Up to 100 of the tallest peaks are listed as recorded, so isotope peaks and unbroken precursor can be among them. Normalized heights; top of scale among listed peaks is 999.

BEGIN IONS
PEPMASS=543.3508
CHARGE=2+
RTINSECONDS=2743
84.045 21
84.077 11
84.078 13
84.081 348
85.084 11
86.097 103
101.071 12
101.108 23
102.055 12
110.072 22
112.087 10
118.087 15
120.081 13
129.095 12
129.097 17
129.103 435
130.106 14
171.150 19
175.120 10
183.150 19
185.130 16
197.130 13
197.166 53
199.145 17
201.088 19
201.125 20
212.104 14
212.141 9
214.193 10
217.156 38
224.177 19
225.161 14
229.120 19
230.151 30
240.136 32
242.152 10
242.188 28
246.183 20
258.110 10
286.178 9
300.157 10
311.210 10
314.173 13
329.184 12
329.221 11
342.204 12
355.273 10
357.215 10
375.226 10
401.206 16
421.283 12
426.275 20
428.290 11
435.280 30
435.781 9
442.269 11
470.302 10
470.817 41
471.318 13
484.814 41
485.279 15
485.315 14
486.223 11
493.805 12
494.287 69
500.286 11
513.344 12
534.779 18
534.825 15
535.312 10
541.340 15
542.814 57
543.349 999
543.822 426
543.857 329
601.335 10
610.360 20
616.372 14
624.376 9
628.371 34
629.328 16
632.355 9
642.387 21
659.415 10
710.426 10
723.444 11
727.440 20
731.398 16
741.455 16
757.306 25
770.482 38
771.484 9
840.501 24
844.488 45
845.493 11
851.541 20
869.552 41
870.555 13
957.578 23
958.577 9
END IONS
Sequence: KLAEVTKVVV
Probability correct: 99%
Formula: C50H92N12O14
Cleavages seen: 7 of 9
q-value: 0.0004
Taxon: Homo sapiens
Peak annotations:
mz,ion
118.087,y1
217.156,y2
242.188,b2
442.269,b4
541.340,b5
642.387,b6
770.482,b7
869.552,b8
435.280,b8^2
484.814,b9^2
199.145,y2-18
470.302,y9-18^2
224.177,b2-18
225.161,b2-17
624.376,b6-18
851.541,b8-18
426.275,b8-18^2
101.108,a1
214.193,a2
513.344,a5
300.157,AEV internal
311.210,VTK-18 internal
314.173,LAE internal
329.221,VTK internal
401.206,AEVT internal
428.290,VTKV internal
84.045,imm E-18
84.081,imm K-17
86.097,imm L/I
102.055,imm E
85.084,imm K-17 iso1
435.781,b8^2 iso1
485.315,b9^2 iso1
771.484,b7 iso1
870.555,b8 iso1
Likely co-fragmented peptide: KIIDIQEKV (2+), giving y2 246.183, b3 355.273, y3 375.226, y5 616.372, y6 731.398, y7 844.488

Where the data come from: Source organism: Homo sapiens. Recorded for this sample: run type: fraction series; strain: SK-N-MC expressing HLA-A*02:01; material: cells; health: Ewing sarcoma; treatment: interferon gamma; dose: 100 IU/mL; time: 24 h; extract: HLA class I peptides (bb7.2 immunoprecipitation); fraction: 8. Undigested sample; no protease applied. For these measurements the instrument was Orbitrap Fusion and fragmentation was done by HCD.